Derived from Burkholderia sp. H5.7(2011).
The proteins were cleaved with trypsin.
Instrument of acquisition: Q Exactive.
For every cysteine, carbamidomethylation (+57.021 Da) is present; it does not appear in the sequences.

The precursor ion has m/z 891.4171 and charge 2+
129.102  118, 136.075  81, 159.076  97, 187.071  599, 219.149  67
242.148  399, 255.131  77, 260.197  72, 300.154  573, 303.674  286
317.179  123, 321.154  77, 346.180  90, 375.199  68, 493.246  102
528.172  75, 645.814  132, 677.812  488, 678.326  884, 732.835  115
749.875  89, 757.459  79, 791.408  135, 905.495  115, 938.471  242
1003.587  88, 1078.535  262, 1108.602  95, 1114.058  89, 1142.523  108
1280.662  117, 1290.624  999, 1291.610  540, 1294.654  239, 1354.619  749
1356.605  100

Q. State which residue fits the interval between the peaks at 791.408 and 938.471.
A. Gap 147.063: phenylalanine (F), residue mass 147.068.

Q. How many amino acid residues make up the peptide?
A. Length: 16 residues.

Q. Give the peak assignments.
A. 346.180 is y3 +NGR; 493.246 is y4 +F; 678.326 is y6 +GQ; 791.408 is y7 +I; 938.471 is y8 +F; 1142.523 is y10 +GM[Oxidation]; 1354.619 is y12 +PD; 677.812 is y12(2+); 187.071 is b2 +DA; 300.154 is b3 +L; 1078.535 is y10-64; 645.814 is y12-64(2+); 732.835 is y13-18(2+); 159.076 is a2; 242.148 is int(LQ)

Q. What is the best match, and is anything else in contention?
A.
1. DALQPDGM[Oxidation]FIGQFNGR	99%

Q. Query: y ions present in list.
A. y3, y4, y6, y7, y8, y10 and y12.

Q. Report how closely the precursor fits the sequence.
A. Error in ppm: -0.3 (calculated m/z 891.4174).